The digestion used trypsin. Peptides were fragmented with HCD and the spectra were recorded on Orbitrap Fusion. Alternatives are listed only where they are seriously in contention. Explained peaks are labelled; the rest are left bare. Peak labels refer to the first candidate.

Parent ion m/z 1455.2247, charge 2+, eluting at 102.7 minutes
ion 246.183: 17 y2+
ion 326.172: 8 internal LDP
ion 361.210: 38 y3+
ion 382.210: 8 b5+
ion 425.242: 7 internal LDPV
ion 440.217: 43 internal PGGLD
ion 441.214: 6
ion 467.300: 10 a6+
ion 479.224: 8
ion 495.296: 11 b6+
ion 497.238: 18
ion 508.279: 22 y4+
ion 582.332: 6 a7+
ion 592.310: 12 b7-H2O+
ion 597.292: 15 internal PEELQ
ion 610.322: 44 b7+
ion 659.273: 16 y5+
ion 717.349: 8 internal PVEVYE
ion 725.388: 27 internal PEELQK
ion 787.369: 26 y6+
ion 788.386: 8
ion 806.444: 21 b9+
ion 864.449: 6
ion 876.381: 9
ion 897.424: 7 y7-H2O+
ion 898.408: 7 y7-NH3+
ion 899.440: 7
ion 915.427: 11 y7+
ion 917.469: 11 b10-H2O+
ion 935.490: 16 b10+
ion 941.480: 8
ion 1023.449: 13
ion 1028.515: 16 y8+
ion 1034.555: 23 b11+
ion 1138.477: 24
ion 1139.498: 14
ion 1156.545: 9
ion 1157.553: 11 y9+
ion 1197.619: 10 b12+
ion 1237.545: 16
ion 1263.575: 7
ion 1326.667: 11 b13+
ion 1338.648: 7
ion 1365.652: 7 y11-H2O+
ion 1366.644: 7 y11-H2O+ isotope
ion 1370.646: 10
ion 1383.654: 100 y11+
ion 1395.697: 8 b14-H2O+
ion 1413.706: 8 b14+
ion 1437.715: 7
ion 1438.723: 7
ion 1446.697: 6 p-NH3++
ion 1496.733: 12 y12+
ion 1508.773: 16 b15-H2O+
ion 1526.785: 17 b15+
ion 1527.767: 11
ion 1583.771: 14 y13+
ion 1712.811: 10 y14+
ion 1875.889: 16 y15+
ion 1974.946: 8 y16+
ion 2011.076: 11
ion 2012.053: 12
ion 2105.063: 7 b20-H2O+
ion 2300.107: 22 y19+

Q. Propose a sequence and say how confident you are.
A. LGPGGLDPVEVYESLPEELQKC[Trioxidation]FDVK (90%)

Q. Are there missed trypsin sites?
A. Uncut after K21; total 1.

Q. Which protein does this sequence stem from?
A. Hsp90 co-chaperone Cdc37 (CDC37, Q16543), residues 287 to 312.

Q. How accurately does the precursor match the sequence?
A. Expected m/z 1455.2099; deviation +10.2 ppm.